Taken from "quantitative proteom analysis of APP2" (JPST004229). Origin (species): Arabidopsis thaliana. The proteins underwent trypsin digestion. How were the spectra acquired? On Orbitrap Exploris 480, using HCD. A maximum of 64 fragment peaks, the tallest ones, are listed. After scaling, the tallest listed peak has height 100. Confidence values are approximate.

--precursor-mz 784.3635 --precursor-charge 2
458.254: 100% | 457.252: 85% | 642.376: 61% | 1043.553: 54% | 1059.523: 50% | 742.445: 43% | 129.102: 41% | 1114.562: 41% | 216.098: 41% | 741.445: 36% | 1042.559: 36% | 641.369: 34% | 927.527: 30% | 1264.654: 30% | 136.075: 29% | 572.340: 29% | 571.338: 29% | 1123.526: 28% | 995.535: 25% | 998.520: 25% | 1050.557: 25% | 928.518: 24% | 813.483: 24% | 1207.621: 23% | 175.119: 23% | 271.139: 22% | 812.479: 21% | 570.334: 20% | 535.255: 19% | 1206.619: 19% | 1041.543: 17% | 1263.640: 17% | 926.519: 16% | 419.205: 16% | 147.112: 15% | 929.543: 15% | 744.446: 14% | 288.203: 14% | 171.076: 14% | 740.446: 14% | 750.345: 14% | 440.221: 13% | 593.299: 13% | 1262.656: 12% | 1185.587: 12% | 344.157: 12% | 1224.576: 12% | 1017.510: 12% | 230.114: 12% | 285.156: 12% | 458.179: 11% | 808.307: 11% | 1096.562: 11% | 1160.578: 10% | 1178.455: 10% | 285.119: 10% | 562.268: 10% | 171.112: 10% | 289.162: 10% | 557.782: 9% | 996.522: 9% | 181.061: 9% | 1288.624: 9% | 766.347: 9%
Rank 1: SQQTPIFM(ox)AEPM(ox)R (high, 90%)
PTMs: oxidation on M8 and oxidation on M12 | Molecular formula: C66H106N18O22S2 | Calculated monoisotopic mass: 1566.7170 Da | Error: -2.9 ppm | Backbone bonds with an ion: 5 of 12 | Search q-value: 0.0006 | Residues the ladder does not order: S1-Q2, P5-E10, P11-M12
Ion assignments:
458.254: 100% (?) | 457.252: 85% (?) | 642.376: 61% (?) | 1043.553: 54% (?) | 1059.523: 50% (y(9)-CH4SO) | 742.445: 43% (?) | 129.102: 41% (?) | 1114.562: 41% (?) | 216.098: 41% (b(2)) | 741.445: 36% (?) | 1042.559: 36% (?) | 641.369: 34% (?) | 927.527: 30% (?) | 1264.654: 30% (?) | 136.075: 29% (?) | 572.340: 29% (?) | 571.338: 29% (?) | 1123.526: 28% (y(9)) | 995.535: 25% (?) | 998.520: 25% (?) | 1050.557: 25% (?) | 928.518: 24% (?) | 813.483: 24% (?) | 1207.621: 23% (?) | 175.119: 23% (y(1)) | 271.139: 22% (?) | 812.479: 21% (?) | 570.334: 20% (?) | 535.255: 19% (?) | 1206.619: 19% (?) | 1041.543: 17% (?) | 1263.640: 17% (?) | 926.519: 16% (?) | 419.205: 16% (y(3)) | 147.112: 15% (?) | 929.543: 15% (?) | 744.446: 14% (?) | 288.203: 14% (?) | 171.076: 14% (?) | 740.446: 14% (?) | 750.345: 14% (?) | 440.221: 13% (?) | 593.299: 13% (?) | 1262.656: 12% (?) | 1185.587: 12% (?) | 344.157: 12% (b(3)) | 1224.576: 12% (y(10)) | 1017.510: 12% (?) | 230.114: 12% (?) | 285.156: 12% (?) | 458.179: 11% (?) | 808.307: 11% (?) | 1096.562: 11% (?) | 1160.578: 10% (y(10)-CH4SO) | 1178.455: 10% (?) | 285.119: 10% (?) | 562.268: 10% (y(9)²⁺) | 171.112: 10% (?) | 289.162: 10% (?) | 557.782: 9% (?) | 996.522: 9% (?) | 181.061: 9% (?) | 1288.624: 9% (?) | 766.347: 9% (?)